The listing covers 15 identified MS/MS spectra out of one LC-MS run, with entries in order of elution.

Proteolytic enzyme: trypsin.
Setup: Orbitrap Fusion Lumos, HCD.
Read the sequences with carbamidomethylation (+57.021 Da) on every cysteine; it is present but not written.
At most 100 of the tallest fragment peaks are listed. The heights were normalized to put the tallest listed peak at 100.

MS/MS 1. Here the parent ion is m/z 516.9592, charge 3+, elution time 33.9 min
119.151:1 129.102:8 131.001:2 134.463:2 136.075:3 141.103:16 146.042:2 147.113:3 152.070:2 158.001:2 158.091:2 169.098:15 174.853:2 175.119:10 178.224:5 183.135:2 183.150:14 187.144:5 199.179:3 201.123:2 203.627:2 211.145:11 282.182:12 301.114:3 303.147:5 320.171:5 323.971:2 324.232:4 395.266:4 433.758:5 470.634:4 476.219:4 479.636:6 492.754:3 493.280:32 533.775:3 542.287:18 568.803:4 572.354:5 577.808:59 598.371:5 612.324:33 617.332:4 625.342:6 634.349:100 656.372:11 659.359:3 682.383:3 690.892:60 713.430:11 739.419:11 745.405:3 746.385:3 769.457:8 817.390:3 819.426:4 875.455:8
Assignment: APIIAVTRN(deam)HQTAR - 95%
Explained peaks:
175.119	y1
612.324	y5
492.754	y8++
542.287	y9++
577.808	y10++
634.349	y11++
690.892	y12++
739.419	y13++
493.280	y13+++
169.098	b2
282.182	b3
395.266	b4
158.091	y1-NH3
533.775	y9-NH3++
568.803	y10-H2O++
625.342	y11-H2O++
682.383	y12-NH3++
141.103	a2
183.150	PI-CO internal
201.123	VT internal
211.145	PI internal
324.232	PII internal

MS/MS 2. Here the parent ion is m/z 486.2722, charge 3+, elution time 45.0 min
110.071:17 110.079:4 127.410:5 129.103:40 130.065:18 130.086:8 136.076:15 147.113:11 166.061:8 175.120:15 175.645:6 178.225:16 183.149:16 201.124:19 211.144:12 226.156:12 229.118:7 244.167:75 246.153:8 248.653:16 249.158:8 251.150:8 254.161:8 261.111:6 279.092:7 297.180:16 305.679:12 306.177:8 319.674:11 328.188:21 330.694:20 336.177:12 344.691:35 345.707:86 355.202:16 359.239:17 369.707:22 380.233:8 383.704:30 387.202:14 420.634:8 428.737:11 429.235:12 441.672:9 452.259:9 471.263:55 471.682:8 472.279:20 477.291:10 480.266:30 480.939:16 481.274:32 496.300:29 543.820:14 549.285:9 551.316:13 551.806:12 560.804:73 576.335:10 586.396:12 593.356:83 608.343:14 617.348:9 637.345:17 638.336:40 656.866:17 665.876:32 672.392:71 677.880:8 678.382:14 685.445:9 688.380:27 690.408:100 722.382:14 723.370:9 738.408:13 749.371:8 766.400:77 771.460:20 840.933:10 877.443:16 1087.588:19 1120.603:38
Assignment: TPRPWQPPHIAR isolated at M+1 - 99%
Explained peaks:
175.120	y1
246.153	y2
359.239	y3
496.300	y4
248.653	y4++
593.356	y5
297.180	y5++
690.408	y6
345.707	y6++
677.880	y11++
452.259	b4
638.336	b5
319.674	b5++
766.400	b6
383.704	b6++
549.285	b9++
749.371	b6-NH3
738.408	a6
480.266	precursor-NH3+++
110.071	imm H
678.382	y11++ isotope

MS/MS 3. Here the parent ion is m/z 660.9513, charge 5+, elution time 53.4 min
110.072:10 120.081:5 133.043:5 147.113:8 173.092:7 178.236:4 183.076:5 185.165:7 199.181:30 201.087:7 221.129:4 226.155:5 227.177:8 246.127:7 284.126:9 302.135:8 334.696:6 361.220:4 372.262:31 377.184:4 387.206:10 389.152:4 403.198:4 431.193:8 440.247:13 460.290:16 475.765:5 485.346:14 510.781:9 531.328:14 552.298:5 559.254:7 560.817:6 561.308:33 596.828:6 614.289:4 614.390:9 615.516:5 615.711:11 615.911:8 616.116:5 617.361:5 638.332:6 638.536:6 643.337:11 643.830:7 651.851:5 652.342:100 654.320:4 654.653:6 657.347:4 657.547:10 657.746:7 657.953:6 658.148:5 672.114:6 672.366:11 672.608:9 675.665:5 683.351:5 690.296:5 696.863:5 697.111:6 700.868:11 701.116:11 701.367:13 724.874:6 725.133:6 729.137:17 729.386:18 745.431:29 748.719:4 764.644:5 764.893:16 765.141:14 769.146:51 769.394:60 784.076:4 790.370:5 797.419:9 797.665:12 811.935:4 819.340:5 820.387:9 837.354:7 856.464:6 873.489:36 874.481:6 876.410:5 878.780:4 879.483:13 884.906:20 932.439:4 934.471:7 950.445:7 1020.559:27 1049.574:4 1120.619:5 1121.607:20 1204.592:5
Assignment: LLCLDGTRKPVTEAQSCHLAVAPNHAVVSR isolated at M+1 - 90%
Explained peaks:
361.220	y3
460.290	y4
531.328	y5
334.696	y6++
879.483	y8
440.247	y8++
475.765	y9++
1120.619	y11
560.817	y11++
617.361	y12++
615.516	y28^5
227.177	b2
387.206	b3
784.076	b21+++
552.298	y11-NH3++
199.181	a2
657.347	precursor-NH3^5
284.126	TEA-H2O internal
302.135	TEA internal
389.152	CLD internal
110.072	imm H
133.043	imm C(cam)
615.711	y28^5 isotope
615.911	y28^5 2nd isotope
616.116	y28^5 3rd isotope
657.547	precursor-NH3^5 isotope
657.746	precursor-NH3^5 2nd isotope
657.953	precursor-NH3^5 3rd isotope

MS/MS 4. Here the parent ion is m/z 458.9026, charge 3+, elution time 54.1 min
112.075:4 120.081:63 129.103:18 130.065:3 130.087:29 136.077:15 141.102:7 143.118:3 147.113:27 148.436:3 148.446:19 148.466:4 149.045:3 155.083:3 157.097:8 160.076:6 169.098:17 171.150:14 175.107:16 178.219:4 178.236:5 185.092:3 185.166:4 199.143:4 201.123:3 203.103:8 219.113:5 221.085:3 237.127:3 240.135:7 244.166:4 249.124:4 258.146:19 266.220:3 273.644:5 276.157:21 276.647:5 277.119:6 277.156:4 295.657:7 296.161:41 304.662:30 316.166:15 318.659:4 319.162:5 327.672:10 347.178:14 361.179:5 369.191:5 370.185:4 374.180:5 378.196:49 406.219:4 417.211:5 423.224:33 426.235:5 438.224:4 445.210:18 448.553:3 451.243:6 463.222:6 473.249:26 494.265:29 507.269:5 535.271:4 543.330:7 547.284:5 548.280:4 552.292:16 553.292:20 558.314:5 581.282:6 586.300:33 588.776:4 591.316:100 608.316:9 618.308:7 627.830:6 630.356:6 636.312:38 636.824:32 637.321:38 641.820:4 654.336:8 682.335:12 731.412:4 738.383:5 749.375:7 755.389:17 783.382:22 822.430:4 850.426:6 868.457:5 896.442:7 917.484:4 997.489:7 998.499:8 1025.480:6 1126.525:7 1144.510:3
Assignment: TTNRYFPAFEK isolated at M+1 - 99%
Explained peaks:
147.113	y1
276.157	y2
423.224	y3
494.265	y4
591.316	y5
296.161	y5++
738.383	y6
586.300	y9++
636.824	y10++
203.103	b2
473.249	b4
237.127	b4++
636.312	b5
318.659	b5++
783.382	b6
129.103	y1-H2O
130.087	y1-NH3
258.146	y2-H2O
361.179	y6-NH3++
185.092	b2-H2O
618.308	b5-H2O
175.107	a2
608.316	a5
755.389	a6
141.102	PA-CO internal
169.098	PA internal
219.113	AF internal
249.124	FE-CO internal
277.119	FE internal
316.166	FPA internal
445.210	PAFE internal
581.282	NRYF internal
120.081	imm F
136.077	imm Y
319.162	b5++ isotope
637.321	y10++ isotope

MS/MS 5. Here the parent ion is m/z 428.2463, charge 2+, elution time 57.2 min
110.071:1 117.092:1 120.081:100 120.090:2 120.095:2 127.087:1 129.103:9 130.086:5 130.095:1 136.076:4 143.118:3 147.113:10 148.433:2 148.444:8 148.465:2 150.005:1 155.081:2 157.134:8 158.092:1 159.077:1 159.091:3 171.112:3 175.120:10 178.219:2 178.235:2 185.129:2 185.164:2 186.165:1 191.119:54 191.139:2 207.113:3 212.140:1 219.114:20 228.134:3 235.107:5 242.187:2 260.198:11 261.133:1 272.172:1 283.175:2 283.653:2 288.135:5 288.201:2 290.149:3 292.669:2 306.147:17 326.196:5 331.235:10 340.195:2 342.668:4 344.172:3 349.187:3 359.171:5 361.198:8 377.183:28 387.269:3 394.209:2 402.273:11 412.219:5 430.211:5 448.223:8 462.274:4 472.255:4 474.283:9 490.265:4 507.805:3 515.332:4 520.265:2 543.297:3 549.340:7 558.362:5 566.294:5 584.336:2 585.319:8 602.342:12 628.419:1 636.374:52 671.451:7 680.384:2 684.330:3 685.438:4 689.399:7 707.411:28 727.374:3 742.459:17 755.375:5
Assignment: FASFAAIK isolated at M+1 - 99%
Explained peaks:
147.113	y1
260.198	y2
331.235	y3
402.273	y4
549.340	y5
636.374	y6
707.411	y7
219.114	b2
306.147	b3
129.103	y1-H2O
130.086	y1-NH3
242.187	y2-H2O
689.399	y7-H2O
288.135	b3-H2O
191.119	a2
157.134	AI-CO internal
159.077	AS internal
185.129	AI internal
207.113	SF-CO internal
235.107	SF internal
290.149	FAA internal
377.183	ASFA internal
120.081	imm F

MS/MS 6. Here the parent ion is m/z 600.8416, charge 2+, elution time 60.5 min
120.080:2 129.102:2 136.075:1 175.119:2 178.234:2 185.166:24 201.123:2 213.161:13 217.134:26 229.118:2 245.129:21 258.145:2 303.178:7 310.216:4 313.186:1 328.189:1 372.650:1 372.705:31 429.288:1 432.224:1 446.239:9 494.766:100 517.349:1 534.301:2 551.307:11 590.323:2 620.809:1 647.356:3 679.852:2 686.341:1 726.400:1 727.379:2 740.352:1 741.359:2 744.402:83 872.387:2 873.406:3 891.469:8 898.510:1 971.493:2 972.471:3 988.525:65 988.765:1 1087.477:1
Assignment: VLPFPSKEQR - 99%
Explained peaks:
175.119	y1
303.178	y2
432.224	y3
647.356	y5
744.402	y6
372.705	y6++
891.469	y7
446.239	y7++
988.525	y8
494.766	y8++
551.307	y9++
213.161	b2
310.216	b3
898.510	b8
726.400	y6-H2O
727.379	y6-NH3
971.493	y8-NH3
185.166	a2
217.134	PF-CO internal
245.129	PF internal
258.145	KE internal
313.186	PSK internal
120.080	imm F

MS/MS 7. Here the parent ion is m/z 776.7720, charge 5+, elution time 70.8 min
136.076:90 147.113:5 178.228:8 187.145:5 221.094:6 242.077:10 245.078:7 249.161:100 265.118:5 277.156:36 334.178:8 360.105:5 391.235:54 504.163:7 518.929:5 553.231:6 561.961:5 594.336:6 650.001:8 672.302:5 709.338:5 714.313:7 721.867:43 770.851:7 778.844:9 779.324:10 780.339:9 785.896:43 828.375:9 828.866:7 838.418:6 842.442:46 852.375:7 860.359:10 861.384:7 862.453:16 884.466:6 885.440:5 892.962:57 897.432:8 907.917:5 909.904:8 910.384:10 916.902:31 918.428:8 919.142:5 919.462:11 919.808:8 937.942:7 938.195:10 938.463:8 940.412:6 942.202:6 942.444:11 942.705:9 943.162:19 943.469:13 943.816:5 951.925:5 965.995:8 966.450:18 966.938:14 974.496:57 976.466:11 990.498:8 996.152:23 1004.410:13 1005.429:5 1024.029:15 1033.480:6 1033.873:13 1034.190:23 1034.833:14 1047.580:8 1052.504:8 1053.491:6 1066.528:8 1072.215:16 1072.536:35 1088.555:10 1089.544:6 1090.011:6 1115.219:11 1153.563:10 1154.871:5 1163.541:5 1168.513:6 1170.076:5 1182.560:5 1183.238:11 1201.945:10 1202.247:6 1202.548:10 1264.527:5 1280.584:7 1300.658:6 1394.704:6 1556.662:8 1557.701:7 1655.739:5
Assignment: IYGSDEDLCARPYYEVYTIQGNSHGKPCTIPFK isolated at M+1 - 99%
Explained peaks:
147.113	y1
391.235	y3
862.453	y7
1047.580	y9
721.867	y13++
785.896	y14++
842.442	y15++
561.961	y15+++
892.962	y16++
974.496	y17++
650.001	y17+++
1024.029	y18++
1088.555	y19++
1170.076	y20++
919.142	y23+++
996.152	y25+++
1115.219	y28+++
1153.563	y29+++
1182.560	y30+++
277.156	b2
334.178	b3
770.851	b13++
852.375	b14++
916.902	b15++
1163.541	b30+++
965.995	y17-NH3++
249.161	a2
221.094	YG internal
245.078	DE internal
265.118	YT internal
360.105	DED internal
553.231	PYYE internal
136.076	imm Y

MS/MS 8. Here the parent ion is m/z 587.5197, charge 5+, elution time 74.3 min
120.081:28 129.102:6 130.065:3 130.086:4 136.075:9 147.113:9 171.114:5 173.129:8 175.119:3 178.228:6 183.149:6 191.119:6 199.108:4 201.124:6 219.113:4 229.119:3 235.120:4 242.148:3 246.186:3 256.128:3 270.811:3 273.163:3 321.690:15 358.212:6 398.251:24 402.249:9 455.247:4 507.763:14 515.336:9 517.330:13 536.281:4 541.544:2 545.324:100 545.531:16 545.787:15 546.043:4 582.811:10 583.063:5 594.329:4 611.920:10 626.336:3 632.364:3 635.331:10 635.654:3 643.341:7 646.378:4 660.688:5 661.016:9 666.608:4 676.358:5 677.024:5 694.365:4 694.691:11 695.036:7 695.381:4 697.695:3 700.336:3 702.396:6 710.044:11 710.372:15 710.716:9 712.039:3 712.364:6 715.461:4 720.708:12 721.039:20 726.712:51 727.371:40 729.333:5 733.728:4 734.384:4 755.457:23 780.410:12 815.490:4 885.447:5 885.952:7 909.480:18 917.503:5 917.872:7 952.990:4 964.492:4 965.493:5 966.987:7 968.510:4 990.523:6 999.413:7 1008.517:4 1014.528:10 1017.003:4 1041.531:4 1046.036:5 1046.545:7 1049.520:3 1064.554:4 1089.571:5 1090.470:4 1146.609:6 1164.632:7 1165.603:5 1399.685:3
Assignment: RLQFPLPTSQRPLEPGTPHWANYVK isolated at M+1 - 98%
Explained peaks:
147.113	y1
246.186	y2
594.329	y5
780.410	y6
1014.528	y8
507.763	y8++
635.331	y11++
990.523	y17++
660.688	y17+++
694.365	y18+++
1089.571	y19++
726.712	y19+++
398.251	b3
545.324	b4
273.163	b4++
321.690	b5++
755.457	b6
129.102	y1-H2O
130.086	y1-NH3
191.119	b3-NH3++
702.396	b12-H2O++
517.330	a4
171.114	PT-CO internal
199.108	PT internal
235.120	PH internal
358.212	FPL internal
120.081	imm F
136.075	imm Y

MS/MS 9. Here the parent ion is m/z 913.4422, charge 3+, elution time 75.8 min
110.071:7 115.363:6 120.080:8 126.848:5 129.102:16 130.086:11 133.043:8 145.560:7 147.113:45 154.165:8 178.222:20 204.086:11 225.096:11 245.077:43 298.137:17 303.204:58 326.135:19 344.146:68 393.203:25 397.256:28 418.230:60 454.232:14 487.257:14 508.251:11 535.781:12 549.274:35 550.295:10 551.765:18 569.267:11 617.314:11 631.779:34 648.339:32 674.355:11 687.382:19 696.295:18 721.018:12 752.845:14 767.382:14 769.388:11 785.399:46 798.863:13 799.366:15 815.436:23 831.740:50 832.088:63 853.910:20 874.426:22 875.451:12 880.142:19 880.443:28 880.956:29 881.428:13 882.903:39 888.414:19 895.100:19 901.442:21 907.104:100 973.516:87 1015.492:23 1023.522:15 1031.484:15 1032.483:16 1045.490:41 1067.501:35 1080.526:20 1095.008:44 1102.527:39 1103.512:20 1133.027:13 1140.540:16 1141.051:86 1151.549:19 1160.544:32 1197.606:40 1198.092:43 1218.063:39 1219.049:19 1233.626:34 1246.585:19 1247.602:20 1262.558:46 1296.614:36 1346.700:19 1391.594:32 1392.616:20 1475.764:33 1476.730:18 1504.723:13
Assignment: EDVIFNRVPYLECSTEHVMN(deam)GVK isolated at M+1 - 90%
Explained peaks:
147.113	y1
303.204	y3
418.230	y4
549.274	y5
648.339	y6
785.399	y7
393.203	y7++
1015.492	y9
508.251	y9++
1102.527	y10
551.765	y10++
1262.558	y11
631.779	y11++
1391.594	y12
696.295	y12++
752.845	y13++
882.903	y15++
1067.501	y18++
1141.051	y19++
1197.606	y20++
245.077	b2
344.146	b3
973.516	b8
487.257	b8++
535.781	b9++
1233.626	b10
617.314	b10++
1346.700	b11
1475.764	b12
1045.490	b17++
1095.008	b18++
1160.544	b19++
1218.063	b20++
1246.585	b21++
129.102	y1-H2O
130.086	y1-NH3
326.135	b3-H2O
1151.549	b19-H2O++
907.104	precursor-H2O+++
110.071	imm H
120.080	imm F
133.043	imm C(cam)

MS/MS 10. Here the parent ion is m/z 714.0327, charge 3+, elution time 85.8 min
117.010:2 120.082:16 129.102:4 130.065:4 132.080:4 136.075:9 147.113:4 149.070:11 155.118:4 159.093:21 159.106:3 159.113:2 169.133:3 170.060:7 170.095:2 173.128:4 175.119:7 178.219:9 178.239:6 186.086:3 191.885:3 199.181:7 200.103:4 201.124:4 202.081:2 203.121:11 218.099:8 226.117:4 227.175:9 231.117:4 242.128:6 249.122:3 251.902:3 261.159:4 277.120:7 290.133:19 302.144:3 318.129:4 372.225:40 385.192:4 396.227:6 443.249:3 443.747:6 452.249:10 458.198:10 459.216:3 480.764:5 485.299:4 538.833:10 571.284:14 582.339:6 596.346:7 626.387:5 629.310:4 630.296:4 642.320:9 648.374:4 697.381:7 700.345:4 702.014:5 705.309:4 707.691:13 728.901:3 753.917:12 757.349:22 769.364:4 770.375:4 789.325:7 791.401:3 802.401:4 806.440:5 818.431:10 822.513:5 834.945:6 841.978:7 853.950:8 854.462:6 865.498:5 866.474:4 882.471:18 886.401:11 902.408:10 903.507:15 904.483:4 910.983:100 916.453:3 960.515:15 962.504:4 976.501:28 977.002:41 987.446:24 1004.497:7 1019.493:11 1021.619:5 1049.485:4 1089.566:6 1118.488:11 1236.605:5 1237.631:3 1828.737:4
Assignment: WMGGAELSDDGRYVLLSIR isolated at M+2 - 99%
Explained peaks:
175.119	y1
538.833	y9++
596.346	y10++
697.381	y12++
753.917	y13++
818.431	y14++
853.950	y15++
882.471	y16++
910.983	y17++
976.501	y18++
318.129	b2
290.133	a2
707.691	precursor-NH3+++
186.086	GGA internal
136.075	imm Y
159.093	imm W
977.002	y18++ isotope

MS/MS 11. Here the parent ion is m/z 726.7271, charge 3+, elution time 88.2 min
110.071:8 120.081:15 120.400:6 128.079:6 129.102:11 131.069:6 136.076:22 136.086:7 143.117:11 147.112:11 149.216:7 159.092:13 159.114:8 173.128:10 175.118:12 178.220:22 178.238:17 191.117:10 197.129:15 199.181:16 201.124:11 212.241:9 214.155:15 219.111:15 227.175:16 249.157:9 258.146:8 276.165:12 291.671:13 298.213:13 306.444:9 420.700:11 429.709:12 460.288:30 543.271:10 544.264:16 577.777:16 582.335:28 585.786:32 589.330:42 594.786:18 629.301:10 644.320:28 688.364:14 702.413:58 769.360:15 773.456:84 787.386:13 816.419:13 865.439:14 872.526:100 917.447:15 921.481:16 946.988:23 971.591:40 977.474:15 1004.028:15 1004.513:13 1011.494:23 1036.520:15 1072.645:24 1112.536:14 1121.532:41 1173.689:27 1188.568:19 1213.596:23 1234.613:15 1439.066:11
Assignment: QLGGGFQSTQTTVVAIEALTR isolated at M+1 - 98%
Explained peaks:
175.118	y1
276.165	y2
460.288	y4
589.330	y5
702.413	y6
773.456	y7
872.526	y8
971.591	y9
1072.645	y10
1173.689	y11
1188.568	b12-H2O
214.155	a2
120.081	imm F

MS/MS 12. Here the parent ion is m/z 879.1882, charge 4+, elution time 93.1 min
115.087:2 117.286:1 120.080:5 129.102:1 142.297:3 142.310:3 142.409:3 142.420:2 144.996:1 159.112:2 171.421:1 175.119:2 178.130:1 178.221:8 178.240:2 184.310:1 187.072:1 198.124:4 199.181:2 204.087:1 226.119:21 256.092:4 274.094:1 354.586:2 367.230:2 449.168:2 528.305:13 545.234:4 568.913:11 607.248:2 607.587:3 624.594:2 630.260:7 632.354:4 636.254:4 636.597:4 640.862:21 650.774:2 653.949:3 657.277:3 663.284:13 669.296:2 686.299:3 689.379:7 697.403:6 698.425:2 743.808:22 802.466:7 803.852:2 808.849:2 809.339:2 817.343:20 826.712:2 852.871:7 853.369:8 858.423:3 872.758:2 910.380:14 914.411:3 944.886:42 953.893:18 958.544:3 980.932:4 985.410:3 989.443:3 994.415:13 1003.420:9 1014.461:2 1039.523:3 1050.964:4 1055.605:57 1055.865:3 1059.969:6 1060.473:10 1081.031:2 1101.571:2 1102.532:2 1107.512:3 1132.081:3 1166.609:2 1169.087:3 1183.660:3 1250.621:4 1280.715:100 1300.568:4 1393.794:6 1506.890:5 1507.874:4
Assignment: CPDAGRPVCTADADFADSVLLPQPGVLGGWTLR isolated at M+2 - 98%
Explained peaks:
175.119	y1
632.354	y5
689.379	y6
802.466	y7
958.544	y9
1055.605	y10
528.305	y10++
1183.660	y11
1280.715	y12
640.862	y12++
1393.794	y13
697.403	y13++
1506.890	y14
657.277	b6
650.774	b12++
686.299	b13++
743.808	b14++
817.343	b15++
852.871	b16++
910.380	b17++
953.893	b18++
1003.420	b19++
1059.969	b20++
944.886	b18-H2O++
994.415	b19-H2O++
1050.964	b20-H2O++
1107.512	b21-H2O++
187.072	DA internal
198.124	PQ-CO internal
226.119	PQ internal
449.168	DADF internal
120.080	imm F
853.369	b16++ isotope
1060.473	b20++ isotope

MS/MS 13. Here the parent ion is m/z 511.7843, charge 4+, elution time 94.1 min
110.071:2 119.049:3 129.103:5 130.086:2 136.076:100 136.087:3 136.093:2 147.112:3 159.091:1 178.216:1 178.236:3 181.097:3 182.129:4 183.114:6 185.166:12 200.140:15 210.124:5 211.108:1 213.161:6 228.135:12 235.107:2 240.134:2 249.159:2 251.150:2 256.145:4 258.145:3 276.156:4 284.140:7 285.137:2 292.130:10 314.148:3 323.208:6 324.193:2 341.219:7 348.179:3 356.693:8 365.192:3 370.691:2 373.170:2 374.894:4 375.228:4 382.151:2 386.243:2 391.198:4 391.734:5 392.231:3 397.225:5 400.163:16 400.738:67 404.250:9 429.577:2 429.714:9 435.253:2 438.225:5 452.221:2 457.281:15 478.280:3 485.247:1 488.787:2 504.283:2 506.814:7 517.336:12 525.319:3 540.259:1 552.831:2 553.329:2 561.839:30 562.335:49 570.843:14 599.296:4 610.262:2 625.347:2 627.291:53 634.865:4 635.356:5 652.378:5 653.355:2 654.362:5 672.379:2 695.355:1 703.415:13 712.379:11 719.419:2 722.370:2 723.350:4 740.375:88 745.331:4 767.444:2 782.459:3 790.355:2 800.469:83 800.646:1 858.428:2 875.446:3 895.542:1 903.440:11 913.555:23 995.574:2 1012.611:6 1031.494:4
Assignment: DFHINLYQVLPWLKEK isolated at M+1 - 99%
Explained peaks:
147.112	y1
276.156	y2
404.250	y3
517.336	y4
703.415	y5
800.469	y6
400.738	y6++
913.555	y7
457.281	y7++
506.814	y8++
570.843	y9++
652.378	y10++
435.253	y10+++
400.163	b3
627.291	b5
314.148	b5++
740.375	b6
370.691	b6++
903.440	b7
452.221	b7++
1031.494	b8
129.103	y1-H2O
130.086	y1-NH3
258.145	y2-H2O
386.243	y3-H2O
782.459	y6-H2O
391.734	y6-H2O++
895.542	y7-H2O
561.839	y9-H2O++
562.335	y9-NH3++
382.151	b3-H2O
610.262	b5-NH3
722.370	b6-H2O
723.350	b6-NH3
235.107	a2
599.296	a5
712.379	a6
875.446	a7
185.166	VL-CO internal
200.140	IN-CO internal
213.161	VL internal
228.135	IN internal
251.150	HI internal
256.145	PW-CO internal
284.140	PW internal
285.137	FH internal
292.130	YQ internal
341.219	INL internal
365.192	HIN internal
391.198	NLY internal
397.225	LPW internal
478.280	HINL internal
504.283	INLY internal
525.319	PWLK internal
654.362	PWLKE internal
110.071	imm H
136.076	imm Y
159.091	imm W

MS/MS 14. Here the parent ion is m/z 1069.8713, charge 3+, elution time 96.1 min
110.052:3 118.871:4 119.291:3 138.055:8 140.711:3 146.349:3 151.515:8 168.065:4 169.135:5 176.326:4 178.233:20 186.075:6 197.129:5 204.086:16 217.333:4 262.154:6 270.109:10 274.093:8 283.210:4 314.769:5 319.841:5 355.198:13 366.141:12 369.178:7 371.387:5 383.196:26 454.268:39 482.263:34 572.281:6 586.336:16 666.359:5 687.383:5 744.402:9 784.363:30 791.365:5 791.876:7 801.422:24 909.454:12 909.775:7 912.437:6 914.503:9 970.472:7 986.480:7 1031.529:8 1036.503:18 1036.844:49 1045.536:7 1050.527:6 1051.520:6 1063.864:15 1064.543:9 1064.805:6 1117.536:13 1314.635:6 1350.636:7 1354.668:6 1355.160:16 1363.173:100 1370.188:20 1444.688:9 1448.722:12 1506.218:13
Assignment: VPDGLPSALEQLYLEHNNVFSVPDSYFR isolated at M+1 - 90%
Explained peaks:
572.281	y4
784.363	y6
970.472	y8
1117.536	y9
1444.688	y12
791.365	y13++
912.437	y15++
1050.527	y17++
1314.635	y22++
1363.173	y23++
197.129	b2
369.178	b4
482.263	b5
666.359	b7
1045.536	b19++
1354.668	y23-NH3++
169.135	a2
454.268	a5
1063.864	precursor-NH3+++
270.109	PDG internal
355.198	GLPS internal
383.196	PDGL internal
1355.160	y23-NH3++ isotope

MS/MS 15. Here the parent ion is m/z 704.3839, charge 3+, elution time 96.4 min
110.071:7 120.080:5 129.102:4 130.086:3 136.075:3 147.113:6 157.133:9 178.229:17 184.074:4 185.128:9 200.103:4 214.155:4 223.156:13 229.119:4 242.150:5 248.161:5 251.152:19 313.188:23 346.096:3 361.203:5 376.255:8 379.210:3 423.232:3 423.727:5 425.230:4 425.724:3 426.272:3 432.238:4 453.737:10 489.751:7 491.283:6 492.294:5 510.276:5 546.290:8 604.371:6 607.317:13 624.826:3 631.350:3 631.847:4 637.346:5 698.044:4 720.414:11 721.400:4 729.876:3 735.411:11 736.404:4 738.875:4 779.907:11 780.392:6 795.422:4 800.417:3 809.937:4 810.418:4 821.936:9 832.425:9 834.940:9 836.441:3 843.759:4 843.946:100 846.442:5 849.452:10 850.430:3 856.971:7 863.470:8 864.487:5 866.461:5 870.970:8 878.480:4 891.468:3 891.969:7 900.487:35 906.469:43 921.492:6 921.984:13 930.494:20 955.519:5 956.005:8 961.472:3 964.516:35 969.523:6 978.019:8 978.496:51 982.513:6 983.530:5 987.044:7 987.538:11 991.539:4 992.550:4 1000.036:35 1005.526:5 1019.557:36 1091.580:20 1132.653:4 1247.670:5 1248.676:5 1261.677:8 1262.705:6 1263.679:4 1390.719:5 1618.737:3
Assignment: HLQIDIEGLIDQMIDKTK isolated at M+1 - 99%
Explained peaks:
147.113	y1
248.161	y2
376.255	y3
491.283	y4
604.371	y5
735.411	y6
863.470	y7
432.238	y7++
978.496	y8
489.751	y8++
1091.580	y9
546.290	y9++
1261.677	y11
631.350	y11++
1390.719	y12
809.937	y14++
866.461	y15++
930.494	y16++
987.044	y17++
251.152	b2
379.210	b3
492.294	b4
607.317	b5
720.414	b6
849.452	b7
425.230	b7++
906.469	b8
453.737	b8++
1019.557	b9
510.276	b9++
1132.653	b10
1247.670	b11
810.418	b14++
982.513	b17++
129.102	y1-H2O
130.086	y1-NH3
846.442	y7-NH3
423.232	y7-H2O++
423.727	y7-NH3++
961.472	y8-NH3
921.492	y16-H2O++
921.984	y16-NH3++
978.019	y17-H2O++
361.203	b3-H2O
832.425	b7-NH3
223.156	a2
878.480	a8
698.044	precursor-H2O+++
214.155	LQ-CO internal
229.119	ID internal
242.150	LQ internal
110.071	imm H
631.847	y11++ isotope
987.538	y17++ isotope
1248.676	b11 isotope